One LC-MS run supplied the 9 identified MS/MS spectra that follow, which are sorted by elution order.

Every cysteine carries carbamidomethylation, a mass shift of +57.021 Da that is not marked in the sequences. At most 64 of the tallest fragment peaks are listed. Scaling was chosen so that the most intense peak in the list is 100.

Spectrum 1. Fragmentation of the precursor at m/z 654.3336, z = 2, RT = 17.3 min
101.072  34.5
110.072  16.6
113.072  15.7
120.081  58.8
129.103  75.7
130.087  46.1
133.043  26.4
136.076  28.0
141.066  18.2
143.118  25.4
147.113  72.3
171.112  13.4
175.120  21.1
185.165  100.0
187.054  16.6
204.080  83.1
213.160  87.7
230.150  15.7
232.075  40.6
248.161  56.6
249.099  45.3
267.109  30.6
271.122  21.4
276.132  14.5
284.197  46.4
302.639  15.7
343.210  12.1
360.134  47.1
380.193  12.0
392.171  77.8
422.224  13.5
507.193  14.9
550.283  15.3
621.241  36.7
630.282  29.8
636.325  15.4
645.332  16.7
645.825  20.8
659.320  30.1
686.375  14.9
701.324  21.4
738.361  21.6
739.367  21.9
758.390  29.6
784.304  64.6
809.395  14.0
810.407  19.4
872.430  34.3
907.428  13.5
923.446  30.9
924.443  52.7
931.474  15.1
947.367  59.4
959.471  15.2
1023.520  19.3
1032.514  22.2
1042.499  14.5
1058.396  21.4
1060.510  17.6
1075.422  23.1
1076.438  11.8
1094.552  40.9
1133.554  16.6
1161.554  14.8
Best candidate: MRIEEVNSTTK [99%]
Peaks accounted for:
101.072  34.5 unknown
110.072  16.6 unknown
113.072  15.7 unknown
120.081  58.8 unknown
129.103  75.7 y1-H2O
130.087  46.1 y1-NH3
133.043  26.4 unknown
136.076  28.0 unknown
141.066  18.2 unknown
143.118  25.4 unknown
147.113  72.3 y1
171.112  13.4 unknown
175.120  21.1 unknown
185.165  100.0 unknown
187.054  16.6 unknown
204.080  83.1 unknown
213.160  87.7 unknown
230.150  15.7 y2-H2O
232.075  40.6 unknown
248.161  56.6 y2
249.099  45.3 unknown
267.109  30.6 unknown
271.122  21.4 b2-NH3
276.132  14.5 unknown
284.197  46.4 unknown
302.639  15.7 unknown
343.210  12.1 unknown
360.134  47.1 unknown
380.193  12.0 unknown
392.171  77.8 unknown
422.224  13.5 unknown
507.193  14.9 unknown
550.283  15.3 y5
621.241  36.7 unknown
630.282  29.8 unknown
636.325  15.4 unknown
645.332  16.7 parent-H2O++
645.825  20.8 parent-NH3++
659.320  30.1 b5
686.375  14.9 unknown
701.324  21.4 unknown
738.361  21.6 unknown
739.367  21.9 unknown
758.390  29.6 b6
784.304  64.6 unknown
809.395  14.0 unknown
810.407  19.4 unknown
872.430  34.3 b7
907.428  13.5 y8
923.446  30.9 unknown
924.443  52.7 unknown
931.474  15.1 unknown
947.367  59.4 unknown
959.471  15.2 b8
1023.520  19.3 unknown
1032.514  22.2 a9
1042.499  14.5 b9-H2O
1058.396  21.4 unknown
1060.510  17.6 b9
1075.422  23.1 unknown
1076.438  11.8 unknown
1094.552  40.9 unknown
1133.554  16.6 unknown
1161.554  14.8 b10
Probable second peptide in the scan: CAQYYNDGCR [z=2] - 175.12: y1 | 232.08: b2 | 360.13: b3 | 392.17: y3 | 621.24: y5 | 784.30: y6 | 947.37: y7 | 1075.42: y8

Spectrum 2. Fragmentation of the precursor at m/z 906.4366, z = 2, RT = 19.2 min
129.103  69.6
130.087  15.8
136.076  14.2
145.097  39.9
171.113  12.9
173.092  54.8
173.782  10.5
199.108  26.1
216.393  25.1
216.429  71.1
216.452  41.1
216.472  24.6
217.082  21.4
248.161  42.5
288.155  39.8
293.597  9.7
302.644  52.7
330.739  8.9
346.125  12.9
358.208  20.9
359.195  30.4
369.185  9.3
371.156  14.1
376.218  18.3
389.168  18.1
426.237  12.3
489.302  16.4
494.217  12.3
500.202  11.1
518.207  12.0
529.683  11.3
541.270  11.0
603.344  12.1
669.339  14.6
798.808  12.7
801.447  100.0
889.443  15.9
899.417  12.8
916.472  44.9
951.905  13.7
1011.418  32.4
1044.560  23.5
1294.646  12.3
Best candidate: TATDESYKDPTNLQTK [99%]
Peaks accounted for:
129.103  69.6 y1-H2O
130.087  15.8 y1-NH3
136.076  14.2 imm Y
145.097  39.9 a2
171.113  12.9 int PT-CO
173.092  54.8 b2
173.782  10.5 unknown
199.108  26.1 int PT
216.393  25.1 unknown
216.429  71.1 unknown
216.452  41.1 unknown
216.472  24.6 unknown
217.082  21.4 int TD
248.161  42.5 y2
288.155  39.8 unknown
293.597  9.7 unknown
302.644  52.7 unknown
330.739  8.9 unknown
346.125  12.9 int TDE
358.208  20.9 y3-H2O
359.195  30.4 y3-NH3
369.185  9.3 unknown
371.156  14.1 b4-H2O
376.218  18.3 y3
389.168  18.1 b4
426.237  12.3 int PTNL
489.302  16.4 y4
494.217  12.3 unknown
500.202  11.1 b5-H2O
518.207  12.0 b5
529.683  11.3 unknown
541.270  11.0 unknown
603.344  12.1 y5
669.339  14.6 unknown
798.808  12.7 unknown
801.447  100.0 y7
889.443  15.9 unknown
899.417  12.8 unknown
916.472  44.9 y8
951.905  13.7 unknown
1011.418  32.4 b9
1044.560  23.5 y9
1294.646  12.3 y11

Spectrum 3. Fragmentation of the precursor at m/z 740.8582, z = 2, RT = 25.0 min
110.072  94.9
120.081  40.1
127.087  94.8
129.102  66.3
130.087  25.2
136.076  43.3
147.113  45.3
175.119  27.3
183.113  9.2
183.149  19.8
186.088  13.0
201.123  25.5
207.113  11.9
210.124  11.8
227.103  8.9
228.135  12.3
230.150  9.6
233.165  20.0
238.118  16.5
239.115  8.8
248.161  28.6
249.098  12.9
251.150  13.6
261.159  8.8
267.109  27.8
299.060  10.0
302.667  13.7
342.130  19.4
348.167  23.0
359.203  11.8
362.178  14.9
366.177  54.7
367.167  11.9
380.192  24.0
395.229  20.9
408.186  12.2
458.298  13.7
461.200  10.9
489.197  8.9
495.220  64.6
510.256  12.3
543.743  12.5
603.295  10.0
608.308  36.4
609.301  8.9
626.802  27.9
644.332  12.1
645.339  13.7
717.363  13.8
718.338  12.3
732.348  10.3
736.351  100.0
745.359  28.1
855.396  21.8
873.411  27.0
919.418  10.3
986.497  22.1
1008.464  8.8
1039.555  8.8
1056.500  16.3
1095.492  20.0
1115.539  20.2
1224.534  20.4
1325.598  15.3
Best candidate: DIHELHPEDFTK [99%]
Peaks accounted for:
110.072  94.9 imm H
120.081  40.1 imm F
127.087  94.8 unknown
129.102  66.3 y1-H2O
130.087  25.2 y1-NH3
136.076  43.3 unknown
147.113  45.3 y1
175.119  27.3 unknown
183.113  9.2 unknown
183.149  19.8 unknown
186.088  13.0 unknown
201.123  25.5 a2
207.113  11.9 unknown
210.124  11.8 unknown
227.103  8.9 int PE
228.135  12.3 unknown
230.150  9.6 y2-H2O
233.165  20.0 unknown
238.118  16.5 unknown
239.115  8.8 int HE-CO
248.161  28.6 y2
249.098  12.9 int HE-H2O
251.150  13.6 int IH
261.159  8.8 unknown
267.109  27.8 int HE
299.060  10.0 unknown
302.667  13.7 unknown
342.130  19.4 int PED
348.167  23.0 b3-H2O
359.203  11.8 unknown
362.178  14.9 unknown
366.177  54.7 b3
367.167  11.9 unknown
380.192  24.0 int IHE
395.229  20.9 y3
408.186  12.2 unknown
458.298  13.7 unknown
461.200  10.9 unknown
489.197  8.9 int PEDF
495.220  64.6 b4
510.256  12.3 y4
543.743  12.5 b9++
603.295  10.0 unknown
608.308  36.4 b5
609.301  8.9 unknown
626.802  27.9 y10++
644.332  12.1 unknown
645.339  13.7 unknown
717.363  13.8 unknown
718.338  12.3 y6-H2O
732.348  10.3 parent-NH3++
736.351  100.0 y6
745.359  28.1 b6
855.396  21.8 y7-H2O
873.411  27.0 y7
919.418  10.3 unknown
986.497  22.1 y8
1008.464  8.8 unknown
1039.555  8.8 unknown
1056.500  16.3 unknown
1095.492  20.0 unknown
1115.539  20.2 y9
1224.534  20.4 unknown
1325.598  15.3 unknown

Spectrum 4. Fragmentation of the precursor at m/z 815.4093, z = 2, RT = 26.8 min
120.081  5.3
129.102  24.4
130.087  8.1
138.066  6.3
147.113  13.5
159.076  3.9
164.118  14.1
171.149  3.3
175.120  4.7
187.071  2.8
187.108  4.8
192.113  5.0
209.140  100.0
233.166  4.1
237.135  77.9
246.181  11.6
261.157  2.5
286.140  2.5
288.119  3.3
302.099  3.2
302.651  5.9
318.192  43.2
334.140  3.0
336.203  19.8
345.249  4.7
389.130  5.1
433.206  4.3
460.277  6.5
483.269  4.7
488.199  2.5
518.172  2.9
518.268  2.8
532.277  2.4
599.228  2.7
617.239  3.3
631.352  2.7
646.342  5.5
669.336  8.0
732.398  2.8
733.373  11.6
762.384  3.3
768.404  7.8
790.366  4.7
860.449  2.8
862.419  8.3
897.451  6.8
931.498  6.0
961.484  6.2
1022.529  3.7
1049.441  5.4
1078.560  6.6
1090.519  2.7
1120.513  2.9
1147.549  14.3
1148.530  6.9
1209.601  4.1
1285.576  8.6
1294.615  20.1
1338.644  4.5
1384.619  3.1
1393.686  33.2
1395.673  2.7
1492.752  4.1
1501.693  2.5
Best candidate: HVVFGEVESGEDVVK [99%]
Peaks accounted for:
120.081  5.3 imm F
129.102  24.4 y1-H2O
130.087  8.1 y1-NH3
138.066  6.3 unknown
147.113  13.5 y1
159.076  3.9 int GE-CO
164.118  14.1 unknown
171.149  3.3 unknown
175.120  4.7 unknown
187.071  2.8 int GE
187.108  4.8 unknown
192.113  5.0 unknown
209.140  100.0 a2
233.166  4.1 unknown
237.135  77.9 b2
246.181  11.6 y2
261.157  2.5 unknown
286.140  2.5 int GEV
288.119  3.3 unknown
302.099  3.2 int GED
302.651  5.9 unknown
318.192  43.2 b3-H2O
334.140  3.0 int FGE
336.203  19.8 b3
345.249  4.7 y3
389.130  5.1 int SGED
433.206  4.3 int VFGE
460.277  6.5 y4
483.269  4.7 b4
488.199  2.5 unknown
518.172  2.9 unknown
518.268  2.8 unknown
532.277  2.4 unknown
599.228  2.7 unknown
617.239  3.3 unknown
631.352  2.7 unknown
646.342  5.5 y6
669.336  8.0 b6
732.398  2.8 unknown
733.373  11.6 y7
762.384  3.3 unknown
768.404  7.8 b7
790.366  4.7 unknown
860.449  2.8 unknown
862.419  8.3 y8
897.451  6.8 b8
931.498  6.0 unknown
961.484  6.2 y9
1022.529  3.7 unknown
1049.441  5.4 unknown
1078.560  6.6 unknown
1090.519  2.7 y10
1120.513  2.9 unknown
1147.549  14.3 y11
1148.530  6.9 unknown
1209.601  4.1 unknown
1285.576  8.6 b12
1294.615  20.1 y12
1338.644  4.5 unknown
1384.619  3.1 unknown
1393.686  33.2 y13
1395.673  2.7 unknown
1492.752  4.1 y14
1501.693  2.5 unknown

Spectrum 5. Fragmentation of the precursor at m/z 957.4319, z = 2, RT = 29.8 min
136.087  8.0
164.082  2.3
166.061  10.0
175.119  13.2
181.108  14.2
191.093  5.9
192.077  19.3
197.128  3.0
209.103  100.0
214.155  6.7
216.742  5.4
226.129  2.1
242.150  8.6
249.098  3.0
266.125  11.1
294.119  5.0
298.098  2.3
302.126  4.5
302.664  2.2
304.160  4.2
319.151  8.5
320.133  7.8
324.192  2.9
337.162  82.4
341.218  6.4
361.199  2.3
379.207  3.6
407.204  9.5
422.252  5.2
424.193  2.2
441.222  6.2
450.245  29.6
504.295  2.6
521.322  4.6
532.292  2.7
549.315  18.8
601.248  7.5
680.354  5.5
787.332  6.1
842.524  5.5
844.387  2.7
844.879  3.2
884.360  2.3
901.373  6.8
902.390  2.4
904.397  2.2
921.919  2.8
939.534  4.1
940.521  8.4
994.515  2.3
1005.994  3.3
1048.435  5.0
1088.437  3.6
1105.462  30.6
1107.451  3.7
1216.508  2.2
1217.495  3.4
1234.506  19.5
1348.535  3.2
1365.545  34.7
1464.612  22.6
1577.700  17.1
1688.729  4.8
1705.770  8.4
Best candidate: AHQLVMEGFNWCHER [99%]
Peaks accounted for:
136.087  8.0 unknown
164.082  2.3 unknown
166.061  10.0 unknown
175.119  13.2 y1
181.108  14.2 a2
191.093  5.9 b2-H2O
192.077  19.3 unknown
197.128  3.0 unknown
209.103  100.0 b2
214.155  6.7 int QL-CO
216.742  5.4 unknown
226.129  2.1 unknown
242.150  8.6 int QL
249.098  3.0 unknown
266.125  11.1 int HQ
294.119  5.0 unknown
298.098  2.3 int CH
302.126  4.5 unknown
302.664  2.2 unknown
304.160  4.2 y2
319.151  8.5 b3-H2O
320.133  7.8 b3-NH3
324.192  2.9 unknown
337.162  82.4 b3
341.218  6.4 int QLV
361.199  2.3 unknown
379.207  3.6 int HQL
407.204  9.5 unknown
422.252  5.2 a4
424.193  2.2 y3-NH3
441.222  6.2 y3
450.245  29.6 b4
504.295  2.6 unknown
521.322  4.6 a5
532.292  2.7 b5-NH3
549.315  18.8 b5
601.248  7.5 y4
680.354  5.5 b6
787.332  6.1 y5
842.524  5.5 unknown
844.387  2.7 unknown
844.879  3.2 unknown
884.360  2.3 unknown
901.373  6.8 y6
902.390  2.4 unknown
904.397  2.2 unknown
921.919  2.8 y14++
939.534  4.1 unknown
940.521  8.4 unknown
994.515  2.3 unknown
1005.994  3.3 unknown
1048.435  5.0 y7
1088.437  3.6 y8-NH3
1105.462  30.6 y8
1107.451  3.7 unknown
1216.508  2.2 unknown
1217.495  3.4 unknown
1234.506  19.5 y9
1348.535  3.2 unknown
1365.545  34.7 y10
1464.612  22.6 y11
1577.700  17.1 y12
1688.729  4.8 y13-NH3
1705.770  8.4 y13

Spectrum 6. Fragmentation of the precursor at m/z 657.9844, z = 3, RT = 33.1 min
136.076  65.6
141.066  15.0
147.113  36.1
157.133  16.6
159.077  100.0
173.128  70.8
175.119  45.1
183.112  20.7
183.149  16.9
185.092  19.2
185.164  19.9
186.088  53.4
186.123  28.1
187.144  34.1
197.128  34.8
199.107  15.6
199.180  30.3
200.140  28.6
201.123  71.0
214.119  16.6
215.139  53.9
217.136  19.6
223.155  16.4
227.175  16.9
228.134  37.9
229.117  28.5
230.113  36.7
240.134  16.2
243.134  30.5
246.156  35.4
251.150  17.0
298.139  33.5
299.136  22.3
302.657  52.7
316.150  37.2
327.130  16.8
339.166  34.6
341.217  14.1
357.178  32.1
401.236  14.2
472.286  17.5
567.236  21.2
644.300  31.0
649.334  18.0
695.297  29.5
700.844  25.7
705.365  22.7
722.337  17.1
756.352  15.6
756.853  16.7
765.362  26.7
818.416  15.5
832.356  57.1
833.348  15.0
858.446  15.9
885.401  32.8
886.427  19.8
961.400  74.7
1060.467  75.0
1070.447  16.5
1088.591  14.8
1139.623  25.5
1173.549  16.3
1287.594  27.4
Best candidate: SAANVEINIVEHQMTCR [99%]
Peaks accounted for:
136.076  65.6 unknown
141.066  15.0 b2-H2O
147.113  36.1 unknown
157.133  16.6 unknown
159.077  100.0 b2
173.128  70.8 unknown
175.119  45.1 y1
183.112  20.7 unknown
183.149  16.9 unknown
185.092  19.2 unknown
185.164  19.9 unknown
186.088  53.4 unknown
186.123  28.1 unknown
187.144  34.1 unknown
197.128  34.8 unknown
199.107  15.6 unknown
199.180  30.3 unknown
200.140  28.6 unknown
201.123  71.0 unknown
214.119  16.6 unknown
215.139  53.9 unknown
217.136  19.6 unknown
223.155  16.4 unknown
227.175  16.9 unknown
228.134  37.9 unknown
229.117  28.5 unknown
230.113  36.7 b3
240.134  16.2 unknown
243.134  30.5 unknown
246.156  35.4 unknown
251.150  17.0 unknown
298.139  33.5 unknown
299.136  22.3 unknown
302.657  52.7 unknown
316.150  37.2 unknown
327.130  16.8 b4-NH3
339.166  34.6 int EIN-H2O
341.217  14.1 int INI
357.178  32.1 int EIN
401.236  14.2 unknown
472.286  17.5 unknown
567.236  21.2 y4
644.300  31.0 y10++
649.334  18.0 unknown
695.297  29.5 y5
700.844  25.7 y11++
705.365  22.7 unknown
722.337  17.1 unknown
756.352  15.6 y12-H2O++
756.853  16.7 y12-NH3++
765.362  26.7 y12++
818.416  15.5 unknown
832.356  57.1 y6
833.348  15.0 unknown
858.446  15.9 unknown
885.401  32.8 unknown
886.427  19.8 unknown
961.400  74.7 y7
1060.467  75.0 y8
1070.447  16.5 unknown
1088.591  14.8 unknown
1139.623  25.5 unknown
1173.549  16.3 y9
1287.594  27.4 y10

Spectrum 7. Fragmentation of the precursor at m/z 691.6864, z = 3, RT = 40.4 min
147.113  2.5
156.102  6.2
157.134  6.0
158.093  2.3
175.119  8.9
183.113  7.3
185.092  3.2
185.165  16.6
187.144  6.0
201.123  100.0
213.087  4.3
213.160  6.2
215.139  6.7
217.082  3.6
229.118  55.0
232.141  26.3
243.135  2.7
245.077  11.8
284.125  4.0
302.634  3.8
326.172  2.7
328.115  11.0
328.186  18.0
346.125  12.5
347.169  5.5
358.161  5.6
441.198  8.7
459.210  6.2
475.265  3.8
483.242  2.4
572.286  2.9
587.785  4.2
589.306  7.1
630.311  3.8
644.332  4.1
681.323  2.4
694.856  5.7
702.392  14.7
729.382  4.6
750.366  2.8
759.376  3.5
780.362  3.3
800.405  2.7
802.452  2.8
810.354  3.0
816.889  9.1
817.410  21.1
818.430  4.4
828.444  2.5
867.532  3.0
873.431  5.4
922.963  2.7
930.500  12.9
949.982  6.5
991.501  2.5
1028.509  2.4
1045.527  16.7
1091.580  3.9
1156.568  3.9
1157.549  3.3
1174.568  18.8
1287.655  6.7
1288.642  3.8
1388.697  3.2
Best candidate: DIVIDETLEDLDLNKDGR [99%]
Peaks accounted for:
147.113  2.5 unknown
156.102  6.2 unknown
157.134  6.0 unknown
158.093  2.3 y1-NH3
175.119  8.9 y1
183.113  7.3 unknown
185.092  3.2 unknown
185.165  16.6 int IV-CO
187.144  6.0 int TL-CO
201.123  100.0 a2
213.087  4.3 unknown
213.160  6.2 int IV
215.139  6.7 int TL
217.082  3.6 int DE-CO
229.118  55.0 b2
232.141  26.3 y2
243.135  2.7 int LE
245.077  11.8 int DE
284.125  4.0 unknown
302.634  3.8 unknown
326.172  2.7 unknown
328.115  11.0 int DET-H2O
328.186  18.0 b3
346.125  12.5 int DET
347.169  5.5 y3
358.161  5.6 int IDE
441.198  8.7 unknown
459.210  6.2 int IDET
475.265  3.8 y4
483.242  2.4 unknown
572.286  2.9 unknown
587.785  4.2 y10++
589.306  7.1 y5
630.311  3.8 unknown
644.332  4.1 y11++
681.323  2.4 unknown
694.856  5.7 y12++
702.392  14.7 y6
729.382  4.6 unknown
750.366  2.8 y13-H2O++
759.376  3.5 y13++
780.362  3.3 unknown
800.405  2.7 unknown
802.452  2.8 unknown
810.354  3.0 unknown
816.889  9.1 y14++
817.410  21.1 y7
818.430  4.4 unknown
828.444  2.5 unknown
867.532  3.0 unknown
873.431  5.4 y15++
922.963  2.7 y16++
930.500  12.9 y8
949.982  6.5 unknown
991.501  2.5 unknown
1028.509  2.4 b9
1045.527  16.7 y9
1091.580  3.9 unknown
1156.568  3.9 y10-H2O
1157.549  3.3 y10-NH3
1174.568  18.8 y10
1287.655  6.7 y11
1288.642  3.8 unknown
1388.697  3.2 y12

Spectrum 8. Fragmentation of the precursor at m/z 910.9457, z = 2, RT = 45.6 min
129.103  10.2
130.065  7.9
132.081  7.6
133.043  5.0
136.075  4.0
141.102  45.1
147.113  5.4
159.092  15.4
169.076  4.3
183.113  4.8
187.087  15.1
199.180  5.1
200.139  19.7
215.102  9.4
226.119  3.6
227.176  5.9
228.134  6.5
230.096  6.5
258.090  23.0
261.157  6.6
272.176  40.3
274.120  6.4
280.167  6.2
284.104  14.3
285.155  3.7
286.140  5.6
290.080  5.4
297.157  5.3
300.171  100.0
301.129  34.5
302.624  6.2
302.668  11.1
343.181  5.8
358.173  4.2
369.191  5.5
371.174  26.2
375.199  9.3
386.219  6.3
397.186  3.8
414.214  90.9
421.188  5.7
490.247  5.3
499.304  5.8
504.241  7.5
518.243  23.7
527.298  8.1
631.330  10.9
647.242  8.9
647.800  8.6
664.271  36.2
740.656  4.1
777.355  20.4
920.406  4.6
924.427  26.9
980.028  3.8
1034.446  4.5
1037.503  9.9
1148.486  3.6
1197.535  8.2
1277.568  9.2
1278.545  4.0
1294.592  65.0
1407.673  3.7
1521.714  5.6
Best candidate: LWNLPCIFICENNK [99%]
Peaks accounted for:
129.103  10.2 y1-H2O
130.065  7.9 unknown
132.081  7.6 unknown
133.043  5.0 imm C(cam)
136.075  4.0 unknown
141.102  45.1 unknown
147.113  5.4 y1
159.092  15.4 imm W
169.076  4.3 unknown
183.113  4.8 unknown
187.087  15.1 unknown
199.180  5.1 unknown
200.139  19.7 int NL-CO
215.102  9.4 unknown
226.119  3.6 unknown
227.176  5.9 unknown
228.134  6.5 int NL
230.096  6.5 int PC-CO
258.090  23.0 int PC
261.157  6.6 y2
272.176  40.3 a2
274.120  6.4 int CI
280.167  6.2 unknown
284.104  14.3 unknown
285.155  3.7 unknown
286.140  5.6 unknown
290.080  5.4 int CE
297.157  5.3 unknown
300.171  100.0 b2
301.129  34.5 int WN
302.624  6.2 unknown
302.668  11.1 unknown
343.181  5.8 unknown
358.173  4.2 y3-NH3
369.191  5.5 unknown
371.174  26.2 int LPC
375.199  9.3 y3
386.219  6.3 a3
397.186  3.8 b3-NH3
414.214  90.9 b3
421.188  5.7 int CIF
490.247  5.3 unknown
499.304  5.8 a4
504.241  7.5 y4
518.243  23.7 int PCIF
527.298  8.1 b4
631.330  10.9 int PCIFI
647.242  8.9 y5-NH3
647.800  8.6 y10++
664.271  36.2 y5
740.656  4.1 unknown
777.355  20.4 y6
920.406  4.6 unknown
924.427  26.9 y7
980.028  3.8 unknown
1034.446  4.5 unknown
1037.503  9.9 y8
1148.486  3.6 unknown
1197.535  8.2 y9
1277.568  9.2 y10-NH3
1278.545  4.0 unknown
1294.592  65.0 y10
1407.673  3.7 y11
1521.714  5.6 y12

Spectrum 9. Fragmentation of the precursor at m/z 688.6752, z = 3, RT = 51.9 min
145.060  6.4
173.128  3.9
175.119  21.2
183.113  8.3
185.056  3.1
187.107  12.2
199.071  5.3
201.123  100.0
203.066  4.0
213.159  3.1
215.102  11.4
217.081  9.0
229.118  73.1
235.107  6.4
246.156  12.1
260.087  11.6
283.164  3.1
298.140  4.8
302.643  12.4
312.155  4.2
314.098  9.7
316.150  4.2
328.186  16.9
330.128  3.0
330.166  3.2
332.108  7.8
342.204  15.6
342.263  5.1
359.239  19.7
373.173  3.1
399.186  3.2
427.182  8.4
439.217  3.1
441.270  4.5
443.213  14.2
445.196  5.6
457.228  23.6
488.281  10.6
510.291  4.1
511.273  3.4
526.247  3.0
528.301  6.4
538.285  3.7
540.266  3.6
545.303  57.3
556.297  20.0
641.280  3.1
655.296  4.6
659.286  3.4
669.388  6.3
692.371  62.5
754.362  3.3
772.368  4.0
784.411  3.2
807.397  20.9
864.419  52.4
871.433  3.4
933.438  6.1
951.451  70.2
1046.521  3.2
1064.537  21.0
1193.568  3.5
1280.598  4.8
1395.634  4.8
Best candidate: DLLDVLDSELSGDFGELAR [99%]
Peaks accounted for:
145.060  6.4 int SG
173.128  3.9 unknown
175.119  21.2 y1
183.113  8.3 unknown
185.056  3.1 int DS-H2O
187.107  12.2 int DV-CO
199.071  5.3 int SE-H2O
201.123  100.0 a2
203.066  4.0 int DS
213.159  3.1 int VL
215.102  11.4 int DV
217.081  9.0 int SE
229.118  73.1 b2
235.107  6.4 unknown
246.156  12.1 y2
260.087  11.6 int SGD
283.164  3.1 unknown
298.140  4.8 int LDS-H2O
302.643  12.4 unknown
312.155  4.2 int SEL-H2O
314.098  9.7 int DSE-H2O
316.150  4.2 int LDS
328.186  16.9 int LDV
330.128  3.0 unknown
330.166  3.2 int SEL
332.108  7.8 int DSE
342.204  15.6 b3
342.263  5.1 unknown
359.239  19.7 y3
373.173  3.1 int LSGD
399.186  3.2 unknown
427.182  8.4 unknown
439.217  3.1 b4-H2O
441.270  4.5 int LLDV
443.213  14.2 int DVLD
445.196  5.6 unknown
457.228  23.6 b4
488.281  10.6 y4
510.291  4.1 unknown
511.273  3.4 unknown
526.247  3.0 unknown
528.301  6.4 a5
538.285  3.7 b5-H2O
540.266  3.6 unknown
545.303  57.3 y5
556.297  20.0 b5
641.280  3.1 unknown
655.296  4.6 unknown
659.286  3.4 unknown
669.388  6.3 unknown
692.371  62.5 y6
754.362  3.3 unknown
772.368  4.0 unknown
784.411  3.2 b7
807.397  20.9 y7
864.419  52.4 y8
871.433  3.4 b8
933.438  6.1 y9-H2O
951.451  70.2 y9
1046.521  3.2 y10-H2O
1064.537  21.0 y10
1193.568  3.5 y11
1280.598  4.8 y12
1395.634  4.8 y13

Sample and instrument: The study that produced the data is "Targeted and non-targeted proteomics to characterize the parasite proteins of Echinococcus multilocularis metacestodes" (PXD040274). Organism: Echinococcus multilocularis. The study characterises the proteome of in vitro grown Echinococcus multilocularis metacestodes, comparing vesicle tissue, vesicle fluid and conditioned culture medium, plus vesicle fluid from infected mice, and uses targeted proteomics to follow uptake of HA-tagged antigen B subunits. Sample details: material: metacestode vesicle tissue; method: nanoLC C18, Q Exactive, data-dependent label-free. The proteins were cleaved with trypsin. The fragmentation method was HCD.